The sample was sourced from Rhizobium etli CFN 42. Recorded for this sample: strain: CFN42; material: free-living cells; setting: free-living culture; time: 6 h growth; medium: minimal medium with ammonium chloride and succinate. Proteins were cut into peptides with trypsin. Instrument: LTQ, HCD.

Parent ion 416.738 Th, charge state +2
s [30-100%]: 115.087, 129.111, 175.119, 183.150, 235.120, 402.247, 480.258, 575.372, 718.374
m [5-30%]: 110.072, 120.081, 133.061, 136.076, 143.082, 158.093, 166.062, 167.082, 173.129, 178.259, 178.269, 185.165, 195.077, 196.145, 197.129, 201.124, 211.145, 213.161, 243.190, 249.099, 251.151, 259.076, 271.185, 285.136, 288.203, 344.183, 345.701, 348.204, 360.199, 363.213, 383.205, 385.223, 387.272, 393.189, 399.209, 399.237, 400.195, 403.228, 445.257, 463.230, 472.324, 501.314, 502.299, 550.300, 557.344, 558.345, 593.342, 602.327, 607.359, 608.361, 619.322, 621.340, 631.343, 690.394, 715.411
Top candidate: AAPIPHLN
Confidence in the match: 0.98
Other contenders: none
Modified residues: none
Elemental formula: C38H61N11O10
Precursor neutral mass: 831.461 Da
Termini: one end was not made by the enzyme
Peak identities: 133.061 [y1]; 383.205 [y3]; 480.258 [y4]; 593.342 [y5]; 690.394 [y6]; 345.701 [y6++]; 143.082 [b2]; 463.230 [y4-NH3]; 115.087 [a2]; 348.204 [internal IPH]; 445.257 [internal PIPH]; 558.345 [internal PIPHL]; 110.072 [Imm-H]